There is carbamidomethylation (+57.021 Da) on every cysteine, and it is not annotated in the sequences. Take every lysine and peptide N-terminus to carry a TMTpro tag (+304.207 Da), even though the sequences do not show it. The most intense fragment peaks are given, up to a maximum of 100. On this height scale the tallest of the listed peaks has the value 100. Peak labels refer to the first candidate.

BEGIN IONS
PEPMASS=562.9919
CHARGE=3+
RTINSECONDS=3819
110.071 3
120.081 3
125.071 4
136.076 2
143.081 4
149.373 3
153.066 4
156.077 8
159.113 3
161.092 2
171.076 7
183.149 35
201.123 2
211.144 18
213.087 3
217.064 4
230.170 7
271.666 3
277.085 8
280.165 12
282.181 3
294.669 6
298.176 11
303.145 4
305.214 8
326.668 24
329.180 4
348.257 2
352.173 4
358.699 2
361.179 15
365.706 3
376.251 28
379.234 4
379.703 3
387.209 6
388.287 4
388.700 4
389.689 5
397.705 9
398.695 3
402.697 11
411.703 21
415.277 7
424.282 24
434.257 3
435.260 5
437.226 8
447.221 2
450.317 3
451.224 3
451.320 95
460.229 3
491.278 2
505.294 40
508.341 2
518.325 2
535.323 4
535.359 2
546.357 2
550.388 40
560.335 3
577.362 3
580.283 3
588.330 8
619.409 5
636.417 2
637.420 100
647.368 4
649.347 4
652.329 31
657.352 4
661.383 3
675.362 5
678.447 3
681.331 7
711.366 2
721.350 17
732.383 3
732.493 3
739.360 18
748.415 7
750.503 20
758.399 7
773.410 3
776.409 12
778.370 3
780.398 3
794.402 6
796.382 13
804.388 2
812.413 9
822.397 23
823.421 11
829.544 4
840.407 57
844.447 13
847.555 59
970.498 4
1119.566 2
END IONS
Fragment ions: internal-PL-CO at 183.149 | internal-LS at 201.123 | internal-PL at 211.144 | internal-EM[+15.9949] at 277.085 | internal-PLS-H2O at 280.165 | internal-PLS at 298.176 | tag ion at 305.214 | a1 at 348.257 | b1 at 376.251 | y5-H2O^2 at 415.277 | y5^2 at 424.282 | y1 at 451.320 | b2 at 505.294 | y7^2 at 518.325 | y2 at 550.388 | b3-CH4SO at 588.330 | y3-H2O at 619.409 | y3 at 637.420 | b3 at 652.329 | b4-CH4SO at 675.362 | a4 at 711.366 | b4-H2O at 721.350 | y4-H2O at 732.493 | b4 at 739.360 | y4 at 750.503 | b5-CH4SO at 776.409 | a5 at 812.413 | b5-H2O at 822.397 | y5-H2O at 829.544 | b5 at 840.407 | y5 at 847.555 | b8-H2O at 1119.566
Leading candidate: AEM[+15.9949]STPLSVK (prob. 99%)
Elemental formula: C61[13C]14H129N13[15N]4O23S | Calculated monoisotopic mass: 1685.9519 Da | Error: +1.2 ppm | Matched intensity: 68% | Protein: Receptor-interacting serine/threonine-protein kinase 1 (RIPK1, Q13546) | Neutral mass: 1685.954 Da

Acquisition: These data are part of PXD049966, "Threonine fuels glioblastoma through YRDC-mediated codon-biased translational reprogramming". Material from Homo sapiens was analysed. Sample details: strain: GSC456; material: glioblastoma stem cells; health: glioblastoma; fraction: 04. Digested with trypsin. Mass spectrometer Orbitrap Fusion Lumos, fragmentation HCD.